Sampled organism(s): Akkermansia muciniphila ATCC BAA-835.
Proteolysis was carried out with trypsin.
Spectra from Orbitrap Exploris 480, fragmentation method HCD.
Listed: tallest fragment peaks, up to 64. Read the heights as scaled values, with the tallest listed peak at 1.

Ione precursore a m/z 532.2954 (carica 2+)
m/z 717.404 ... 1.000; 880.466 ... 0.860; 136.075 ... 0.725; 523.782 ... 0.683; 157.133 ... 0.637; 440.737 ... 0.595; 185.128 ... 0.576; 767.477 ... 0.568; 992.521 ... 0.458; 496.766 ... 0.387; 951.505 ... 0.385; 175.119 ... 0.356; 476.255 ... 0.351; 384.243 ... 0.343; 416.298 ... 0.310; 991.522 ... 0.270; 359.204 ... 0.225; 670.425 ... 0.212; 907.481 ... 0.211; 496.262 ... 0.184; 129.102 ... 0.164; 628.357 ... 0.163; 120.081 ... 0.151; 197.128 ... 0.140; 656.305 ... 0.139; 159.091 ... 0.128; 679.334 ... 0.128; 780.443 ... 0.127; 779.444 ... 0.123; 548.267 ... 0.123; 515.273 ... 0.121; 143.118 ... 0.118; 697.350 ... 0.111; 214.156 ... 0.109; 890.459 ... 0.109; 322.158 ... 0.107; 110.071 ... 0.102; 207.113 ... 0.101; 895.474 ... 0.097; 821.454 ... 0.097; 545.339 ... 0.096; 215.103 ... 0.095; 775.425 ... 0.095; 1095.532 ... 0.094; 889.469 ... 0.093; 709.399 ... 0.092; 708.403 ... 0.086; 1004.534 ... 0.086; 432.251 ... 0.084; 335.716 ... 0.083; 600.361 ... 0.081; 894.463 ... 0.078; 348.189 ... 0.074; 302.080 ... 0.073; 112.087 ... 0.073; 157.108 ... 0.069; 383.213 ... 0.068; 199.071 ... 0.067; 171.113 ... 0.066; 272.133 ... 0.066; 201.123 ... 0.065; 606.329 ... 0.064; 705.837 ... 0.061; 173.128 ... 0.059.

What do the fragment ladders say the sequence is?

At charge 2+, a precursor m/z of 532.2954 gives a neutral mass of 1062.576 Da.

With water plus a proton (19.018) as the starting point, the y ladder from the C-terminus reads:
y1 175.119: +156.101 = R
y? 606.329: +431.210 = residues left unassigned
y? 907.481: +301.152 = residues left unassigned
What remains between the final y ion and the whole peptide (MH+)? 156.10 = R

b series, N-terminal residue first, counted from a proton (1.007):
b? 515.273: +514.266 = residues left unassigned
b? 628.357: +113.084 = L/I
b? 775.425: +147.068 = F
b? 889.469: +114.044 = N
Last b -> MH+ - H2O (whole peptide): 156.10 = R

Given the precursor mass, the b ion at 515.273 and the y ion at 606.329 break bonds that are 57.01 apart: G

Sequence with mass gaps: R(301.152 Da)GLFNR. Any L could be I.

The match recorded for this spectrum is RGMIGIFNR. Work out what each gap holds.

Gap 301.152 -> GMI (301.146)
Its calculated mass is 1062.576 Da, and the precursor gives 1062.576.

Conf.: secure, 99%
Assignments: 523.782 [parent-NH3²⁺], 175.119 [y1], 907.481 [y8], 628.357 [b6], 120.081 [immonium F], 515.273 [b5], 890.459 [y8-NH3], 775.425 [b7], 889.469 [b8], 600.361 [a6], 112.087 [immonium R-NH3], 157.108 [y1-H2O], 272.133 [y2-NH3], 606.329 [y5]
Further peaks fit a co-eluting peptide: IAVDTCPDAYLKER, 3+, precursor 531.94. Ions: 185.128 [b2], 432.251 [y3], 545.339 [y4], 708.403 [y5], 894.463 [y7], 991.522 [y8]